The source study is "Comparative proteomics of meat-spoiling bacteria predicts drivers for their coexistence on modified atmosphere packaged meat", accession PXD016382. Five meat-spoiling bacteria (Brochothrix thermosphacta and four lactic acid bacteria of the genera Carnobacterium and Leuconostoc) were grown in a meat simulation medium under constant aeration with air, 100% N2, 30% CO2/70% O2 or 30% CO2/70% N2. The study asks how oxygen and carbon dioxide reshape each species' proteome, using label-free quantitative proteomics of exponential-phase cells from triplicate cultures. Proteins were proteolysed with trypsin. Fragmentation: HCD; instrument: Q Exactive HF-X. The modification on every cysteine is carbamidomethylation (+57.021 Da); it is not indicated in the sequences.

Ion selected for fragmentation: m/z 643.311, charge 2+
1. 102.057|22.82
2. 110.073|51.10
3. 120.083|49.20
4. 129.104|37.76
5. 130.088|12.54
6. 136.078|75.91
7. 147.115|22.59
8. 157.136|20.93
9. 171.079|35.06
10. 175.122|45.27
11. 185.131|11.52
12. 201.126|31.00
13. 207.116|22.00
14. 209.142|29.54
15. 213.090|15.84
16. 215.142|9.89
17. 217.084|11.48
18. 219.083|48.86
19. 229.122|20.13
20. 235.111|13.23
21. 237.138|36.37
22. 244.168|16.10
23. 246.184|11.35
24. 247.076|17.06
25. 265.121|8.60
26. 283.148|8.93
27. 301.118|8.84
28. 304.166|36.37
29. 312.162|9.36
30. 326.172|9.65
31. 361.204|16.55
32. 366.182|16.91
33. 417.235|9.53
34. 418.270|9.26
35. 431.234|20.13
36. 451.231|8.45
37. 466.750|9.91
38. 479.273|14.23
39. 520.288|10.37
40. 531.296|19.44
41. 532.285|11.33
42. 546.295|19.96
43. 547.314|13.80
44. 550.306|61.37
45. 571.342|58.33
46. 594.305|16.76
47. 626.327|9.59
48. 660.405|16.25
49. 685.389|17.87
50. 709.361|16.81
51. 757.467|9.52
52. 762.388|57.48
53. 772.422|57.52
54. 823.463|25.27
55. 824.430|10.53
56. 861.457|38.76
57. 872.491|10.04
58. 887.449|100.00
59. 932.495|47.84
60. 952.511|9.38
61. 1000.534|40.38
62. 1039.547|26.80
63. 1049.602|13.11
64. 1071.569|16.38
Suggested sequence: DMSEYIEASIK (confidence 99%)
Modified residues: none
Chemical formula: C55H88N12O21S
Calculated mass: 1284.5908 Da
Matched intensity: 21%
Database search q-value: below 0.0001
Peak annotations:
imm. Y	136.078
a2+	219.083
y1-H2O+	129.104
y9+	1039.547
y7+	823.463
imm. E	102.057
y1+	147.115
b2+	247.076
y6+	660.405
y5+	547.314
y1-NH3+	130.088
y8+	952.511
y4+	418.270